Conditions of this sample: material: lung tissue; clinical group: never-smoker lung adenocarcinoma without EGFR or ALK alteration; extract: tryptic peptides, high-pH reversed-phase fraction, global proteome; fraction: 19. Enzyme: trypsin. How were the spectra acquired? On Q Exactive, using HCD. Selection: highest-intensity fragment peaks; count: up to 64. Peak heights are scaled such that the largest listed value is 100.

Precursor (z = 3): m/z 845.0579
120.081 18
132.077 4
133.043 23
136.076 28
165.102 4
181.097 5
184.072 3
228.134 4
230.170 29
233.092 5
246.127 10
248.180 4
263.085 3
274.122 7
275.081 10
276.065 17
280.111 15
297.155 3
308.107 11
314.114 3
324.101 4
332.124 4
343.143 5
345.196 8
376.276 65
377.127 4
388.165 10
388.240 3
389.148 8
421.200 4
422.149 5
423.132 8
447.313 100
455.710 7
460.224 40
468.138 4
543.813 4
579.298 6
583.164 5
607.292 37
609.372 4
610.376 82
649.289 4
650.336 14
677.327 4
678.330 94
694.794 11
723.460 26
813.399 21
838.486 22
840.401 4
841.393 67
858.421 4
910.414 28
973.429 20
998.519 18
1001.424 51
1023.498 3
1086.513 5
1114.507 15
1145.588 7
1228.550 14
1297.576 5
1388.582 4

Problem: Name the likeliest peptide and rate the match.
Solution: (+229.16)-DDFAYC(+57.02)LNC(+57.02)FC(+57.02)DLYAK(+229.16), confident, 99%

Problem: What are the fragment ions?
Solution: y2 at 447.31 | b4 at 678.33 | y3 at 610.38 | b5 at 841.39 | y1 at 376.28 | b6 at 1001.42 | b2 at 460.22 | b3 at 607.29 | whole tag at 230.17 | immonium Y at 136.08 | y4 at 723.46 | immonium C(cam) at 133.04 | y5 at 838.49 | a5 at 813.40 | a6 at 973.43 | immonium F at 120.08 | y6 at 998.52 | internal C(+57.02)D at 276.07 | internal C(+57.02)F-CO at 280.11 | b7 at 1114.51 | a4 at 650.34 | b8 at 1228.55 | internal C(+57.02)F at 308.11 | internal C(+57.02)L-CO at 246.13 | internal NC(+57.02) at 275.08 | internal C(+57.02)LN at 388.17 | b1 at 345.20 | internal C(+57.02)DL at 389.15 | internal FC(+57.02)D at 423.13 | y7 at 1145.59 | internal C(+57.02)L at 274.12 | a3 at 579.30 | internal C(+57.02)FC(+57.02)D at 583.16 | a7 at 1086.51 | internal NC(+57.02)F at 422.15 | internal YC(+57.02) at 324.10 | internal LN at 228.13 | b9 at 1388.58 | internal C(+57.02)FC(+57.02) at 468.14